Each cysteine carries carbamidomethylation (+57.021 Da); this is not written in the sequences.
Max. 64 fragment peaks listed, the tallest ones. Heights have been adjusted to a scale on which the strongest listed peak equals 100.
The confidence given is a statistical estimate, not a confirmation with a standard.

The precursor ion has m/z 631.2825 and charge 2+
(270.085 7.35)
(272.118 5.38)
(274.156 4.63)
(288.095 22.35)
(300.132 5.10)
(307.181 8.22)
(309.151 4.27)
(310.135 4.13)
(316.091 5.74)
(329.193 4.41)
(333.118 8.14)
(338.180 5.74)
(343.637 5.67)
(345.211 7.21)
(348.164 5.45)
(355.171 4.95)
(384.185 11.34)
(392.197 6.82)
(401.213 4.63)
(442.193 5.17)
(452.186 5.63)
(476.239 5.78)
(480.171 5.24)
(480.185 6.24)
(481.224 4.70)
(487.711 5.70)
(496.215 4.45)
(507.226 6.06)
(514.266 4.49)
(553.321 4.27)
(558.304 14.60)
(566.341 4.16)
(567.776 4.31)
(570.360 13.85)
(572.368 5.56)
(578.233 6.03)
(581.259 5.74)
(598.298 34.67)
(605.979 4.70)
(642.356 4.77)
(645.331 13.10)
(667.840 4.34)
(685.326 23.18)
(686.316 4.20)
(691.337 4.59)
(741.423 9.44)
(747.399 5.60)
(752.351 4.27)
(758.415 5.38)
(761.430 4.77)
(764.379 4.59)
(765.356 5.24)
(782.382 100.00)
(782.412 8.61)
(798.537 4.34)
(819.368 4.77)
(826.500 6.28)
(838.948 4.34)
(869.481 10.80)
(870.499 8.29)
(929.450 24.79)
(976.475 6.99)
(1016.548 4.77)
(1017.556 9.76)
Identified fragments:
| m/z | ion |
|---|---|
| 338.180 | y2 +YR |
| 598.298 | y4 +PY |
| 685.326 | y5 +S |
| 782.382 | y6 +P |
| 929.450 | y7 +F |
| 333.118 | b2 +W(+31.99)N |
| 480.185 | b3 +F |
| 581.259 | y4-NH3 |
| 764.379 | y6-H2O |
| 765.356 | y6-NH3 |
| 316.091 | b2-NH3 |
| 452.186 | a3 |
Sequence: W(+31.99)NFPSPYYR 90%
PTMs: dioxidation on W1 | Chemical formula: C61H76N14O16 | From protein: Tartrate-resistant acid phosphatase type 5 (Acp5, Q05117) | Residues: 132-140 | Neutral mass: 1260.550 Da

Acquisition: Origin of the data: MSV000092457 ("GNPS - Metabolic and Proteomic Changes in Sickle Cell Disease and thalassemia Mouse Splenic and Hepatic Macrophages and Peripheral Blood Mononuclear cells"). In terms of species, the sample is from Mus musculus. Experimental condition: material: spleen macrophages; health: beta-thalassemia; genotype: Hbbth3/+ (heterozygous beta1/beta2 globin deletion). Protein digestion was performed with trypsin. The data come from timsTOF Pro 2.